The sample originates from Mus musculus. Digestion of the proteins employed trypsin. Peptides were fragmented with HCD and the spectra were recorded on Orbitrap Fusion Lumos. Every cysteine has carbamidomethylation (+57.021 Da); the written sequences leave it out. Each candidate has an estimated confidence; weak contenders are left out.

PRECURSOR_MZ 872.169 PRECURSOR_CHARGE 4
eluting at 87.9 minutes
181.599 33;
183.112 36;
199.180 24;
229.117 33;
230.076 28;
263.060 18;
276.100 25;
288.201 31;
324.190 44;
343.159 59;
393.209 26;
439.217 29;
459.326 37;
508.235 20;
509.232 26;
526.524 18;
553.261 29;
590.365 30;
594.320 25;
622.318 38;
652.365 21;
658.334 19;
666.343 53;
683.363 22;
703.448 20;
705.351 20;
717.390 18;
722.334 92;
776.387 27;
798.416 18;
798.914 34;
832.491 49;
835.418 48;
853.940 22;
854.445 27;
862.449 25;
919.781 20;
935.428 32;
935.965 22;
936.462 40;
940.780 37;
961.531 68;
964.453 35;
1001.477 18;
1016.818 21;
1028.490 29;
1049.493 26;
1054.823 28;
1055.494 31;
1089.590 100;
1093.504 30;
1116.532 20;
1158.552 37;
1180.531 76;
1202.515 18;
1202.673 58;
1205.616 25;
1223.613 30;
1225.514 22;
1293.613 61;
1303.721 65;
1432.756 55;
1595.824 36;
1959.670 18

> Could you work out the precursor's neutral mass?
It comes to 3484.647 Da, via (m/z − 1.00728) × 4.

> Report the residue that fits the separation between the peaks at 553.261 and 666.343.
The step is 113.082; leucine or isoleucine (L/I) has residue mass 113.084 and matches it.

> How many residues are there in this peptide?
The peptide is 29 residues long.

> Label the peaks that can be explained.
y4	459.326
y5 +M	590.365
y6 +L	703.448
y7 +E	832.491
y8 +E	961.531
y9 +Q	1089.590
y10 +L	1202.673
y11 +T	1303.721
y11(2+)	652.365
y12 +E	1432.756
y13 +Y	1595.824
y13(2+)	798.416
y14(2+) +Q	862.449
y15(2+) +M(+15.99)	935.965
y23(3+)	940.780
y26(3+) +DNL	1054.823
b3 +(-17.03)-QVL	324.190
b4 +D	439.217
b5 +N	553.261
b6 +L	666.343
y14-17(2+)	853.940
a2	183.112
int(LD)	229.117
int(DN)	230.076
int(M(+15.99)Q)	276.100
int(LDN)	343.159
y13(2+) iso1	798.914
y14-17(2+) iso1	854.445
y15(2+) iso1	936.462

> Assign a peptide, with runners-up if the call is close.
(-17.03)-QVLDNLTM(+15.99)EKSDLEM(+15.99)QYETLQEELMALKK (prob. 99%)

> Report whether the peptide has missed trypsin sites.
Missed after K10 and K28; count 2.

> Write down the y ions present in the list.
y4, y5, y6, y7, y8, y9, y10, y11, y12, y13, y14, y15, y23 and y26.